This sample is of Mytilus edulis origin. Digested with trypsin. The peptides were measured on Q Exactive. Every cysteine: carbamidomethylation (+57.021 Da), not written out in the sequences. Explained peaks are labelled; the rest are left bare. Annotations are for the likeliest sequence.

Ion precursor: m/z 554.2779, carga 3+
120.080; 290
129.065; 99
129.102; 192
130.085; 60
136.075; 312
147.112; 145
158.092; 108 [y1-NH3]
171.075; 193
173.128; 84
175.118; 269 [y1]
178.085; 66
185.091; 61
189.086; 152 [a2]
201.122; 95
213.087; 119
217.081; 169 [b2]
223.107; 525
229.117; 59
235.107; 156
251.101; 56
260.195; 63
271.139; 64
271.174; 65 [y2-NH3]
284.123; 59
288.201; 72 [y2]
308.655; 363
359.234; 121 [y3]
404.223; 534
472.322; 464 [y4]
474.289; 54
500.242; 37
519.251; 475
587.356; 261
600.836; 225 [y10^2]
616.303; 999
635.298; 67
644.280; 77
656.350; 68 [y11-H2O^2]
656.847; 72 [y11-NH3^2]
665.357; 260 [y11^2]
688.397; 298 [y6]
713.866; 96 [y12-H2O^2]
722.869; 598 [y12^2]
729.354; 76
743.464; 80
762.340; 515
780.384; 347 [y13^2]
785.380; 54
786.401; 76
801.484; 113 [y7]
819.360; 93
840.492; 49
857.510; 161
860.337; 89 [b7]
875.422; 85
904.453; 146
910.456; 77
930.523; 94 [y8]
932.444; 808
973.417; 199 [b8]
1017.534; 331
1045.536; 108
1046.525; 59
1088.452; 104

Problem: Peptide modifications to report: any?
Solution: No, there is none to report.

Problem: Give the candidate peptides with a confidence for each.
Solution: TDDENRELTDLALR [0.99]

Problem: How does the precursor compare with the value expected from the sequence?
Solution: The error is +3.3 ppm, given a calculated m/z of 554.2761.

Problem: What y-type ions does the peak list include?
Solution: y1, y2, y3, y4, y6, y7, y8, y10, y11, y12 and y13.

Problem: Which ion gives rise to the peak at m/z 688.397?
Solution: m/z 688.397 is identified as y6, representing the last 6 residues (TDLALR), charge 1+.

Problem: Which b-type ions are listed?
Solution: b2, b7 and b8.